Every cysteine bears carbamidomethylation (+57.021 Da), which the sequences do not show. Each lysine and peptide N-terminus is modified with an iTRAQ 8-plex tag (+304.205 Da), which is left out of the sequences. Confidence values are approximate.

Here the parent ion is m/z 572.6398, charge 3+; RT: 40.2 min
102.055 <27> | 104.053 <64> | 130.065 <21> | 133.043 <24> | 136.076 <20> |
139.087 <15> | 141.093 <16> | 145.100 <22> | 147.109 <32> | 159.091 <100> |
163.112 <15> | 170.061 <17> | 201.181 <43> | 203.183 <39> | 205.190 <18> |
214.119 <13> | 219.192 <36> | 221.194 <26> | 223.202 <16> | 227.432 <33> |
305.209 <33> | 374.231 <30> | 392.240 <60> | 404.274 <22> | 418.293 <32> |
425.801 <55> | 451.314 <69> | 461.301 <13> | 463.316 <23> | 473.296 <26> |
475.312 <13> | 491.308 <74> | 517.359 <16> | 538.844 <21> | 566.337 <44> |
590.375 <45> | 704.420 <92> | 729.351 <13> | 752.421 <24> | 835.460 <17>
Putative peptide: SVVNMEWDK
Estimated confidence: 90%
PTMs: only the fixed ones
Formula: C62[13C]14H122N18[15N]2O22S
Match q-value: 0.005
Species: Capra hircus
Neutral mass: 1714.898 Da
Peaks accounted for:
* 451.314 = y1
* 566.337 = y2
* 752.421 = y3
* 392.240 = b1
* 491.308 = b2
* 590.375 = b3
* 704.420 = b4
* 835.460 = b5
* 473.296 = b2-H2O
* 463.316 = a2
* 102.055 = imm. E
* 104.053 = imm. M
* 159.091 = imm. W
* 305.209 = intact tag

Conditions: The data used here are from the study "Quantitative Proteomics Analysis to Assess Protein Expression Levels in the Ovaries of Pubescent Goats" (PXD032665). Origin (species): Capra hircus. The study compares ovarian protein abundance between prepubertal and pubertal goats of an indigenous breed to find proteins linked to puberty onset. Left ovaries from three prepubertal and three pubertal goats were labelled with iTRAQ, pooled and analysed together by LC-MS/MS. Sample details: strain: Anhui white goat; material: ovary; itraq mix: prepubertal and pubertal ovaries. The peptides result from digestion with trypsin. The mass spectrometer used for acquisition was Q Exactive HF.